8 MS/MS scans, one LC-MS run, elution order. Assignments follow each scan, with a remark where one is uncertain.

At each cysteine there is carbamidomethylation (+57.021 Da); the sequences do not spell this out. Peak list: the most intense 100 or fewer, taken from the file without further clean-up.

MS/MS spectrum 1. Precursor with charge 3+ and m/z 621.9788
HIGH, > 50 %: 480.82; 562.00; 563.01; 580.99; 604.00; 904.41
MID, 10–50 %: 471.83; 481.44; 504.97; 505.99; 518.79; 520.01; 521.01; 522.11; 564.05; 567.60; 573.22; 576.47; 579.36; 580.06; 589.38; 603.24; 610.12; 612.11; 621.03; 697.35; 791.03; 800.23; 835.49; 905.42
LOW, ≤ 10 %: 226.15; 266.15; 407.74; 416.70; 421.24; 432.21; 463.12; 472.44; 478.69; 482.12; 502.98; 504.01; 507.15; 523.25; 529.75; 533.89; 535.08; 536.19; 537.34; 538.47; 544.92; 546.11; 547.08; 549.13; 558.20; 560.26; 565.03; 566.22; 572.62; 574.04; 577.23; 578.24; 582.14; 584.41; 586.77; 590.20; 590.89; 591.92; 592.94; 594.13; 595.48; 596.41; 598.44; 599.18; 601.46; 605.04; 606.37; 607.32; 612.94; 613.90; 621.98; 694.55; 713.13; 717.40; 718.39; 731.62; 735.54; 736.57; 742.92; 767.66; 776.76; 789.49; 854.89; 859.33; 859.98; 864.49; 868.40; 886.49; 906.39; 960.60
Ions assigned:
480.82 → y(8)²⁺
904.41 → b(9)
471.83 → y(8)-H2O²⁺
905.42 → b(9) iso1
791.03 → b(15)²⁺ or y(14)-H2O²⁺
603.24 → y(5)-H2O or y(10)²⁺
576.47 → y(16)³⁺
800.23 → y(14)²⁺
522.11 → y(4)
835.49 → y(15)²⁺
573.22 → b(16)³⁺
421.24 → y(3)
523.25 → y(4) iso1
Assignment: HGAHGSLEDPKNVTHHK
Probability: 99%
Bonds covered: 7 of 16
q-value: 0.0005
Protein match: Ubiquitin-associated domain-containing protein 1 (Ubac1, Q8VDI7)
Protein's organism: Mus musculus
Stretches of unproven order: H4-D9, P10-V13

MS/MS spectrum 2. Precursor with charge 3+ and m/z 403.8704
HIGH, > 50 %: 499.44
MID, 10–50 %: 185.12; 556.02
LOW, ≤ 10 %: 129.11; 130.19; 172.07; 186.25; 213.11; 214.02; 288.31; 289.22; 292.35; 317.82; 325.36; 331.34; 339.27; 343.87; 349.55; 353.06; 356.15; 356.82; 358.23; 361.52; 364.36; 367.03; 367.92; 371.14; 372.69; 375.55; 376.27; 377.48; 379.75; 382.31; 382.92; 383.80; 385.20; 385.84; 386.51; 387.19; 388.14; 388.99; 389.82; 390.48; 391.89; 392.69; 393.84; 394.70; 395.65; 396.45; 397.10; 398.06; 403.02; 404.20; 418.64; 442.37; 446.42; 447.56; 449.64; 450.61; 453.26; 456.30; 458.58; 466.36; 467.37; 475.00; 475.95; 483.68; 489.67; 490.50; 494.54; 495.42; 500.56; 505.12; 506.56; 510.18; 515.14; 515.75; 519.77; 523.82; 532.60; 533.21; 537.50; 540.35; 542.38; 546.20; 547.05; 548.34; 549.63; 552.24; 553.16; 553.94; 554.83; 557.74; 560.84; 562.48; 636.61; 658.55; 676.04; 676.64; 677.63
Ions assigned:
499.44 → y(9)²⁺
556.02 → y(10)²⁺
185.12 → a(2)
213.11 → b(2)
Assignment: VISM(+15.99)EKGGNMK
Probability: 55%
Next best: VISMEKGGNM(+15.99)K - 35%
Too few site-determining ions to place the modification firmly.

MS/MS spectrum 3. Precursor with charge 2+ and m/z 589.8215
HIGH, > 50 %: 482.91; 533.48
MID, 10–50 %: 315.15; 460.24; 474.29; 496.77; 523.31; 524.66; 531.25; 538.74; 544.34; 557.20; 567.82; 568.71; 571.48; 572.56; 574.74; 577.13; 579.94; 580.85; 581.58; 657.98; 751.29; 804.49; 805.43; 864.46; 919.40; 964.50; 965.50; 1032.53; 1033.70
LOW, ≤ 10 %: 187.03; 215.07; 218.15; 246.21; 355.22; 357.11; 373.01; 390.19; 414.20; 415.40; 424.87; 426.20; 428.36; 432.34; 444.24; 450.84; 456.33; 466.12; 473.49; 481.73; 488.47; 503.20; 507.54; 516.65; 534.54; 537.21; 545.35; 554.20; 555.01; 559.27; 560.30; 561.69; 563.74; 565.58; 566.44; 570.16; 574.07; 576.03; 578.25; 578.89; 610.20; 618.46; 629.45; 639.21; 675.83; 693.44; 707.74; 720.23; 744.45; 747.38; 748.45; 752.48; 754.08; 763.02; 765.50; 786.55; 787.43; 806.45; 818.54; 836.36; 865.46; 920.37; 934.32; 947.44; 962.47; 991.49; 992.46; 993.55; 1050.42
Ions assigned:
482.91 → y(8)²⁺
533.48 → y(9)²⁺
580.85 → prec-H2O²⁺
964.50 → y(8)
804.49 → y(7)
1032.53 → b(9)
864.46 → b(7)
1033.70 → b(9) iso1
965.50 → y(8) iso1
315.15 → y(3)
805.43 → y(7) iso1
751.29 → b(6)
357.11 → b(3)-H2O
865.46 → b(7) iso1
747.38 → y(6)
428.36 → y(4)
414.20 → b(4)-H2O
215.07 → b(2)
947.44 → y(8)-NH3
748.45 → y(6) iso1
432.34 → b(4)
218.15 → y(2)
Assignment: ITCGYRLPAK
Probability: 99%
Bonds covered: 8 of 9
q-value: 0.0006
Protein match: ADP-ribose glycohydrolase MACROD1 (Macrod1, Q922B1)
Protein's organism: Mus musculus
Stretches of unproven order: Y5-R6

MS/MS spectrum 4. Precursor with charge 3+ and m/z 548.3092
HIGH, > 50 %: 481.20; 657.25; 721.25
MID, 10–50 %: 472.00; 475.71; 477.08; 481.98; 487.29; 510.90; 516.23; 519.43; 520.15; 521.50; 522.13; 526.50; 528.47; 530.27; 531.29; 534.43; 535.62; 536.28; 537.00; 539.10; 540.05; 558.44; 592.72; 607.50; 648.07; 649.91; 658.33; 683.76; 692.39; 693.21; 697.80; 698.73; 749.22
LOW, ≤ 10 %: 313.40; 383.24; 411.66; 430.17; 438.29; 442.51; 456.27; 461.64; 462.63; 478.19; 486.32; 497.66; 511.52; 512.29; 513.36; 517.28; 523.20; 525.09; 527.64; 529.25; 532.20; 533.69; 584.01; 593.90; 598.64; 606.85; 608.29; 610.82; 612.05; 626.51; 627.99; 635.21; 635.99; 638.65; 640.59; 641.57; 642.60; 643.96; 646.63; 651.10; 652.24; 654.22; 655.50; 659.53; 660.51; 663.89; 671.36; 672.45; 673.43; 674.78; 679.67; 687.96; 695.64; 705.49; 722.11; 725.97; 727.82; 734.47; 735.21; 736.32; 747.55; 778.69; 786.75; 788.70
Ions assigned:
481.20 → y(13)³⁺
657.25 → y(12)²⁺
721.25 → y(13)²⁺
592.72 → y(11)²⁺
692.39 → b(13)²⁺
607.50 → b(11)²⁺
749.22 → b(14)²⁺
487.29 → y(5)
528.47 → y(10)²⁺
558.44 → y(6)
472.00 → y(9)²⁺
663.89 → b(12)²⁺
671.36 → y(7)
Assignment: SDKEQLRDIAGIGLK
Probability: 99%
Bonds covered: 12 of 14
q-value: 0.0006
Protein match: Cullin-associated NEDD8-dissociated protein 2 (Cand2, Q6ZQ73)
Protein's organism: Mus musculus
Stretches of unproven order: S1-D2, R7-D8

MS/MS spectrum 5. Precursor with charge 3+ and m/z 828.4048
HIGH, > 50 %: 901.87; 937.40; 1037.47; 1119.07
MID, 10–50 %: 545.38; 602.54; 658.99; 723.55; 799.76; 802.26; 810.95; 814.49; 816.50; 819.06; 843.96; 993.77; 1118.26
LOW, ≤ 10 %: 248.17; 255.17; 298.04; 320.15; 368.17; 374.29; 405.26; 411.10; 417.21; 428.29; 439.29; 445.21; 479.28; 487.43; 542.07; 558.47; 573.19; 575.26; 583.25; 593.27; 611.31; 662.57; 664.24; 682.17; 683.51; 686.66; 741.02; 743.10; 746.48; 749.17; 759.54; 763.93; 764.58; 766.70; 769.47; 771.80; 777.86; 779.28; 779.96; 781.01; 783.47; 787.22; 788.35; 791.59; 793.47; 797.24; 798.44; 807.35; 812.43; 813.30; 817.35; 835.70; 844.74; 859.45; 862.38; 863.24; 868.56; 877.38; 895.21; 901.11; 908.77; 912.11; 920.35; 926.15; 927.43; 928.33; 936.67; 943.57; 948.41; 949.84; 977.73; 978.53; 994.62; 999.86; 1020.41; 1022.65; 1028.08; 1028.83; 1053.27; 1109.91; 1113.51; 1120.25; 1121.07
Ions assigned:
1119.07 → y(19)²⁺
937.40 → y(16)²⁺
1037.47 → y(18)²⁺
901.87 → y(15)²⁺
993.77 → y(17)²⁺
658.99 → y(11)²⁺
723.55 → y(12)²⁺
602.54 → y(10)²⁺
545.38 → y(9)²⁺
799.76 → y(20)³⁺
843.96 → y(14)²⁺
779.96 → y(13)²⁺
797.24 → b(7)
411.10 → b(3)
611.31 → b(5)
487.43 → y(4)
248.17 → b(2)
Assignment: SCYSLADQLELNPDFSRPSKR
Probability: 99%
Bonds covered: 13 of 20
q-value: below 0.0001
Protein match: Glycogen debranching enzyme (Agl, F8VPN4)
Protein's organism: Mus musculus
Stretches of unproven order: P13-R17, P18-R21

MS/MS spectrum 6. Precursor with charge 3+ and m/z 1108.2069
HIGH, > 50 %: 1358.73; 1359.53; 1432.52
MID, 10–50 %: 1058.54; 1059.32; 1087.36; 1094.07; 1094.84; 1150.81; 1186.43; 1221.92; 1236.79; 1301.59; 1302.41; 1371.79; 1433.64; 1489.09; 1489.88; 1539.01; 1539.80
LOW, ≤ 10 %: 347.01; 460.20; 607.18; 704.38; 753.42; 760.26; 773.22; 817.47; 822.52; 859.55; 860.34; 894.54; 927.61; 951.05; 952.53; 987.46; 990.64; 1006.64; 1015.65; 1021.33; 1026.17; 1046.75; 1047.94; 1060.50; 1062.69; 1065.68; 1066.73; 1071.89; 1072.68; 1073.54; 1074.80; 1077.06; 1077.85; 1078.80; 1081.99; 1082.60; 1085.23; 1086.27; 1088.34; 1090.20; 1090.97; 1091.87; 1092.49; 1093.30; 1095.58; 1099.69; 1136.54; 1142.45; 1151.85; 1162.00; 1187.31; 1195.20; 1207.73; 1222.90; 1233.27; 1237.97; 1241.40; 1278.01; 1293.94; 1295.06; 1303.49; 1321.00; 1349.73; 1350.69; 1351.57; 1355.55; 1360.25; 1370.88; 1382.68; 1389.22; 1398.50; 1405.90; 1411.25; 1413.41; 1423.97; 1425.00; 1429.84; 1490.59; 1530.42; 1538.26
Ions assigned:
1432.52 → y(27)²⁺
1358.73 → y(26)²⁺
1489.09 → y(28)²⁺
1221.92 → y(24)²⁺
1186.43 → y(23)²⁺
1094.07 → y(21)²⁺
1371.79 → y(13)-NH3
1150.81 → y(22)²⁺
1058.54 → y(20)²⁺
1301.59 → y(25)²⁺
1026.17 → y(29)³⁺
1081.99 → b(20)²⁺
1046.75 → y(10)
1538.26 → y(29)²⁺
347.01 → b(3)
460.20 → b(4)
951.05 → y(18)²⁺
1047.94 → y(10) iso1
607.18 → b(5)
1136.54 → b(10)
894.54 → y(17)²⁺
952.53 → b(8)
817.47 → y(8)
Assignment: SCVLFNCAALASQIAAEQNLDNDEGLKTAAK
Probability: 99%
Bonds covered: 15 of 30
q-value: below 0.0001
Protein match: Programmed cell death 6-interacting protein (Pdcd6ip, Q9WU78)
Protein's organism: Mus musculus
Stretches of unproven order: S1-C2, S12-Q13, A15-L20, N22-D23, E24-K31

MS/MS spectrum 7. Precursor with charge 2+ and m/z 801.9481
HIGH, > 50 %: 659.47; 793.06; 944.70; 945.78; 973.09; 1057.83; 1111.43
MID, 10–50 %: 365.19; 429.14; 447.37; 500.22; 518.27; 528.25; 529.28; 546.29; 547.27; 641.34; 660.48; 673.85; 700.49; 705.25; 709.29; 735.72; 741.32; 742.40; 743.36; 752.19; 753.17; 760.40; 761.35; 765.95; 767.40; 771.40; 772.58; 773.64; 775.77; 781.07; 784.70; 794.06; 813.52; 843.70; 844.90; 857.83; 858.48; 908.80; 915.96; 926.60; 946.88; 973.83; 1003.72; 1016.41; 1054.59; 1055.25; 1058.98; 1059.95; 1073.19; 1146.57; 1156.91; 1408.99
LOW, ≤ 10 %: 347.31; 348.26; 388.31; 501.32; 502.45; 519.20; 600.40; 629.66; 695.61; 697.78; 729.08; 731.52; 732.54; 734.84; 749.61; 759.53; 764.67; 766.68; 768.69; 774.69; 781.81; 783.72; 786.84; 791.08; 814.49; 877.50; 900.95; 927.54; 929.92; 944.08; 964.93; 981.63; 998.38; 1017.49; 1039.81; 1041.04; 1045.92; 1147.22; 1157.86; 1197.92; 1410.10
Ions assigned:
944.70 → y(8)
659.47 → b(6)
1057.83 → y(9)
793.06 → prec-H2O²⁺
945.78 → y(8) iso1
528.25 → b(5)-H2O
546.29 → b(5)
1058.98 → y(9) iso1
660.48 → b(6) iso1
518.27 → a(5)
926.60 → y(8)-H2O
529.28 → b(5)-H2O iso1
641.34 → b(6)-H2O
547.27 → b(5) iso1
731.52 → y(6)
629.66 → y(11)²⁺
1039.81 → y(9)-H2O
Assignment: (+42.01)-MTASLLNVSKDLLR
Probability: 90%
Bonds covered: 4 of 13
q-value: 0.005
Protein match: Zinc finger protein 946 (Zfp946, F6VWU8)
Protein's organism: Mus musculus
Stretches of unproven order: M1-A3, S4-L5, N7-V8, S9-R14

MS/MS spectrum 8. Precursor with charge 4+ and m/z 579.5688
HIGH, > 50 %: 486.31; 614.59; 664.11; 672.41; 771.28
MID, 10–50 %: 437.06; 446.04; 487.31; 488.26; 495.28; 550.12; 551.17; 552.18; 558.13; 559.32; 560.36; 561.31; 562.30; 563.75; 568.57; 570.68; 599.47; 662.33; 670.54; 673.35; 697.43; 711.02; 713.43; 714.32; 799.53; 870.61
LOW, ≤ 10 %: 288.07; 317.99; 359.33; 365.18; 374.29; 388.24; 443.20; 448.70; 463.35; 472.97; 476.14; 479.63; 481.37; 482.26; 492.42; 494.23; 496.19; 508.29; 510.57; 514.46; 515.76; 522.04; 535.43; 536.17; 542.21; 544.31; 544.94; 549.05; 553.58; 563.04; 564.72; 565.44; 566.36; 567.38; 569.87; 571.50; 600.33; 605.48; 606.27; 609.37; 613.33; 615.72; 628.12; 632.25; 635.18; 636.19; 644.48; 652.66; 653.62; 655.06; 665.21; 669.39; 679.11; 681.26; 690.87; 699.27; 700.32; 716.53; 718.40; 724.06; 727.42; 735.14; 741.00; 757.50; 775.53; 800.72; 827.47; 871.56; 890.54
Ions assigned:
664.11 → y(12)²⁺
771.28 → y(14)²⁺
614.59 → y(11)²⁺
552.18 → y(15)³⁺
495.28 → b(9)²⁺
550.12 → y(10)²⁺
662.33 → b(6)
446.04 → b(8)²⁺
713.43 → y(13)²⁺
544.94 → b(10)²⁺
443.20 → y(12)³⁺
514.46 → y(9)²⁺ or y(14)³⁺
890.54 → b(8)
775.53 → b(7)
Assignment: M(+15.99)TKDGLLDVVEALQSPLVDKK
Probability: 99%
Bonds covered: 6 of 20
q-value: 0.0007
Protein match: Acyl-coenzyme A thioesterase 2, mitochondrial (Acot2, Q9QYR9)
Protein's organism: Mus musculus
Stretches of unproven order: M1-L6, A12-K21

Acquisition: Source organism: Mus musculus. Soleus muscle proteins, apparently split into soluble and insoluble fractions, tryptic digestion, LC-MS/MS data-dependent acquisition on LTQ Orbitrap Elite; Mascot search against UniProt, 1% FDR; label-free quantification in Progenesis. Sample details: strain: C57BL/6J; material: soleus muscle; treatment: hypergravity. The protein sample was treated with trypsin for digestion. The spectra were recorded on LTQ Orbitrap Elite. Expect fragment mass errors of up to 0.5 m/z.